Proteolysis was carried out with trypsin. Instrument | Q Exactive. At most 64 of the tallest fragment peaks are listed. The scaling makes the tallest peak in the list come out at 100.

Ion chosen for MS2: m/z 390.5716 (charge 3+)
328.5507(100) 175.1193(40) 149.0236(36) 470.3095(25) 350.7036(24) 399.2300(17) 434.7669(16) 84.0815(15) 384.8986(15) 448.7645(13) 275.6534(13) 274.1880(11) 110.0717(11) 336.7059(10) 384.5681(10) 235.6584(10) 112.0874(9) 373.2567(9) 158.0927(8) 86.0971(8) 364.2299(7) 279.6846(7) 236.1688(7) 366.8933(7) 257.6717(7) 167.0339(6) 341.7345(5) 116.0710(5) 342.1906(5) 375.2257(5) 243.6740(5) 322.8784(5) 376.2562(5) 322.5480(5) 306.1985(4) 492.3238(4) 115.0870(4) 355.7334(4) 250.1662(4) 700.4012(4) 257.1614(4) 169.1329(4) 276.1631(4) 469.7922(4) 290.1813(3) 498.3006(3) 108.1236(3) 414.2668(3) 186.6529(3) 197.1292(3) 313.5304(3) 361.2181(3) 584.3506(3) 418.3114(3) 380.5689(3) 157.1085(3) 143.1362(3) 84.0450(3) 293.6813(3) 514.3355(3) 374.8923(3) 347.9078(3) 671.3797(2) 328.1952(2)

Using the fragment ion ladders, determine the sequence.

In neutral form, the 3+ precursor at m/z 390.5716 has a mass of 1168.693 Da.

y ions: C-terminus first, starting mass water plus a proton (19.018):
y1 175.1193: +156.1015 = R
y2 274.1880: +99.0687 = V
y3 373.2567: +99.0687 = V
y4 470.3095: +97.0528 = P
y5 584.3506: +114.0411 = N
y6 671.3797: +87.0291 = S
Step from the last y ion to MH+: 498.32 = a gap, not read here

Reading, N- to C-terminus: <gap 498.32>SNPVVR (unresolved stretches are given as masses).

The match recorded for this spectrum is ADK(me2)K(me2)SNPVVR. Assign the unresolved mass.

ADK(me2)K(me2) accounts for the 498.32 gap (calc. 498.317).
Calculated mass 1168.693 Da; observed 1168.693 Da.

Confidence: probable, 90%
Labelled peaks:
328.55 → y8+++
175.12 → y1+
470.31 → y4+
350.70 → b6++
399.23 → b7++
384.90 → p-NH3+++
448.76 → b8++
274.19 → y2+
384.57 → p-H2O+++
235.66 → y4++
112.09 → immonium R-NH3
373.26 → y3+
158.09 → y1-NH3+
366.89 → y9+++
342.19 → b6-NH3++
492.32 → y8++
250.17 → b4++
700.40 → b6+
257.16 → y2-NH3+
498.30 → b9++
584.35 → y5+
157.11 → y1-H2O+
293.68 → b5++
514.34 → K(me2)K(me2)SN internal
671.38 → y6+